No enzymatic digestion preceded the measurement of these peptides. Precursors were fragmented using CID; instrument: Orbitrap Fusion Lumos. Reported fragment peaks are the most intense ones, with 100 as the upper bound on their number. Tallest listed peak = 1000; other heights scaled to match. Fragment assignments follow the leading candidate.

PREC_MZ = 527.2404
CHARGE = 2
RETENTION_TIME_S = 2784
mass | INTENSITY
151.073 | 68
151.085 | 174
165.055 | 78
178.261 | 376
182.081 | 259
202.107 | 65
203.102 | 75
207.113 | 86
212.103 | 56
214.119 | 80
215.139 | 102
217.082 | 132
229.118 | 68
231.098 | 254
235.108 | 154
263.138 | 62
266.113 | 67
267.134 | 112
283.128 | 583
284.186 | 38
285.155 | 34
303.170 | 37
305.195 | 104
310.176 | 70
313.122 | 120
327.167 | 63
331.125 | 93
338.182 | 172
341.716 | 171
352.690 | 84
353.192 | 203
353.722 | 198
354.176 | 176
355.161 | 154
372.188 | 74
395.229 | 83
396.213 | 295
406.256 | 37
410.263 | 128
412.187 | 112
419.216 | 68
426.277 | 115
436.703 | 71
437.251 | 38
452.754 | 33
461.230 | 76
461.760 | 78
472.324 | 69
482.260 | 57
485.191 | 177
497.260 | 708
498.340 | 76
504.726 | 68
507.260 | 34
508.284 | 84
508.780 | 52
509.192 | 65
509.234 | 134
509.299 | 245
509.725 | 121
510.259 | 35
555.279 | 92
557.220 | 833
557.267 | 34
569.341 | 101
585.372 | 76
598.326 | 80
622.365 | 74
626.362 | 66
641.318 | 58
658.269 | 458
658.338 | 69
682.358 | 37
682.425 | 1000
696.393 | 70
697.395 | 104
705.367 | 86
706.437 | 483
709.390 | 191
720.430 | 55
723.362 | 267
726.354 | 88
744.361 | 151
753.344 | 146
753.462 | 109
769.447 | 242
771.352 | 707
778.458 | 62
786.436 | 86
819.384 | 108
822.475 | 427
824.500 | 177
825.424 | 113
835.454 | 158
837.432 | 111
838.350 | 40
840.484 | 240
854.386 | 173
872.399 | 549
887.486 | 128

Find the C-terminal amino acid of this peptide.
Tyrosine (Y).

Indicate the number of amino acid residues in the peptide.
Residue count: 9.

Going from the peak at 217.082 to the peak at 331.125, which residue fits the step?
Taking the difference yields 114.043, in agreement with asparagine (N), residue mass 114.043.

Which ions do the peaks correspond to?
| m/z | ion |
|---|---|
| 182.081 | y1 |
| 217.082 | b2 |
| 283.128 | y2 |
| 331.125 | b3 |
| 396.213 | y3 |
| 497.260 | y4 |
| 557.220 | b5 |
| 658.269 | b6 |
| 723.362 | y6 |
| 753.344 | b7-H2O |
| 771.352 | b7 |
| 819.384 | y7-H2O |
| 854.386 | b8-H2O |
| 872.399 | b8 |

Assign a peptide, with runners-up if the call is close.
SENPETITY
Est. probability: 0.99

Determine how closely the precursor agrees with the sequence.
The theoretical m/z is 527.2404, which gives an error of 0.0 ppm.

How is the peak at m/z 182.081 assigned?
The peak at m/z 182.081 is assigned to y1, which represents the last residue (Y), charge 1+.

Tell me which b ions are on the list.
b2, b3, b5, b6, b7 and b8.

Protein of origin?
Receptor-type tyrosine-protein phosphatase zeta (PTPRZ1, P23471), residues 611 to 619.